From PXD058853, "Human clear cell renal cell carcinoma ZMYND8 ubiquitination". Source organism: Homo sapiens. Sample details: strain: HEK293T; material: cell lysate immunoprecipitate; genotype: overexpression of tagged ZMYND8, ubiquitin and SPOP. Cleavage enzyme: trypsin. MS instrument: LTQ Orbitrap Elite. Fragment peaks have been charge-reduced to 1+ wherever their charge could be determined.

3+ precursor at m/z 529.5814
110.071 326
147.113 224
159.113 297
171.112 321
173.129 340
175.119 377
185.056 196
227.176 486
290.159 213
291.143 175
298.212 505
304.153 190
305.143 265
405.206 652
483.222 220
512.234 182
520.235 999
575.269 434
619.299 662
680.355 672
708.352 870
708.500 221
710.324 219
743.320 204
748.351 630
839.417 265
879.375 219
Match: TPLHC(+57.02)VMEVDTER - near certain
Formula: C65H107N19O23S2; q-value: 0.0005; Protein: ATP-binding cassette sub-family F member 2 (ABCF2, Q9UG63); Protein positions: 157-169; Organism: Homo sapiens; Observed mass: 1585.722 Da
Assigned peaks:
110.071 326 immonium H
147.113 224 none
159.113 297 none
171.112 321 a2
173.129 340 none
175.119 377 y1
185.056 196 none
227.176 486 none
290.159 213 none
291.143 175 none
298.212 505 none
304.153 190 none
305.143 265 b5++
405.206 652 y3
483.222 220 none
512.234 182 none
520.235 999 y4
575.269 434 none
619.299 662 y5
680.355 672 a6
708.352 870 b6
708.500 221 none
710.324 219 none
743.320 204 none
748.351 630 y6
839.417 265 none
879.375 219 y7